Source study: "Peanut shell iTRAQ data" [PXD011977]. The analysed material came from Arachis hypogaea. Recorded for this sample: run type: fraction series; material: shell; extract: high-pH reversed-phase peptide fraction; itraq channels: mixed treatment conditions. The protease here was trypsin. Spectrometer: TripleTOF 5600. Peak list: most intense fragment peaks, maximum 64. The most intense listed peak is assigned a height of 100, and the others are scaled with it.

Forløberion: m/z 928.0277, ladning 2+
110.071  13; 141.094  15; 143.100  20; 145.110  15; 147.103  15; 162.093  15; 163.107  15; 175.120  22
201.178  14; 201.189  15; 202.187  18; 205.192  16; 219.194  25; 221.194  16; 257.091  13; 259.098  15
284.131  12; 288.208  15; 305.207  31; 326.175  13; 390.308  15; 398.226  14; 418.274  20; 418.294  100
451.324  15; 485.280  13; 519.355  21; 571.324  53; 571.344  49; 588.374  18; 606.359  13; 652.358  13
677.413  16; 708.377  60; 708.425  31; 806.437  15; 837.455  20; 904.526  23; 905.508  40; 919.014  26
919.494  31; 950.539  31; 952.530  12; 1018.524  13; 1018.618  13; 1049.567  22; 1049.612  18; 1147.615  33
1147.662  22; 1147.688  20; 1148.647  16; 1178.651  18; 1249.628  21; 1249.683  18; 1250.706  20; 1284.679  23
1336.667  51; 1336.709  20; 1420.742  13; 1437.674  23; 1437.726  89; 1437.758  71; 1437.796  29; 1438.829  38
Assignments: 110.071 imm(H); 175.120 y1+; 288.208 y2+; 390.308 a1+; 418.294 b1+; 519.355 b2+; 571.344 y4+; 588.374 b3-H2O+; 677.413 b4+; 837.455 y6+; 905.508 b6+; 919.014 p-H2O++; 919.494 p-NH3++; 950.539 y7+; 1018.618 b7+; 1049.612 y8+; 1147.662 b8+; 1178.651 y9+; 1249.683 y10+; 1336.709 y11+; 1420.742 y12-NH3+; 1437.758 y12+
Suggested sequence: [iTRAQ8plex]-ITSAEVLEHPWIR
Assignment confidence: almost certain, 99%
Runners-up: none
Error: +5.5 ppm
Backbone bonds with an ion: 11 of 12
Observed mass: 1854.041 Da
Order taken from the database: P10-W11